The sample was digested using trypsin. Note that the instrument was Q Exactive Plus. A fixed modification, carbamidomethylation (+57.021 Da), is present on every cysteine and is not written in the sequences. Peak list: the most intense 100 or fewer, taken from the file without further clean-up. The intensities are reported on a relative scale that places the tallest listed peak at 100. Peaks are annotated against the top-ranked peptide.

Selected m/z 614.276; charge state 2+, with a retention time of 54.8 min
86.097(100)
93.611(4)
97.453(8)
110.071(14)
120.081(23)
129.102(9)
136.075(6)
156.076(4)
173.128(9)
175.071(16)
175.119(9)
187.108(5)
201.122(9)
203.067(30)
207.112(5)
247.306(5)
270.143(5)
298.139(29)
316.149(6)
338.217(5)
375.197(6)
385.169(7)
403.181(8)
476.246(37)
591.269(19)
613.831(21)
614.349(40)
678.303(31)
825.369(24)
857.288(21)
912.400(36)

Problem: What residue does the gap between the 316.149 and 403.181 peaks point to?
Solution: The distance between the peaks is 87.032, which fits the residue mass of serine (S), 87.032.

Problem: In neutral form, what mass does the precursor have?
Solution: 1226.537 Da, i.e. (m/z − 1.00728) × 2.

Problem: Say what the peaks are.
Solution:
y3 +NNK	375.197
y4 +T	476.246
y5 +N[+0.9840]	591.269
y6 +S	678.303
y7 +F	825.369
y8 +S	912.400
b2 +DS	203.067
b3 +L	316.149
b4 +S	403.181
y1-H2O	129.102
b3-H2O	298.139
b4-H2O	385.169
a2	175.071
int SL-CO	173.128
int SL	201.122
imm. L/I	86.097
imm. F	120.081

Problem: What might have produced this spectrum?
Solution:
- DSLSFSN[+0.9840]TNNK (95%)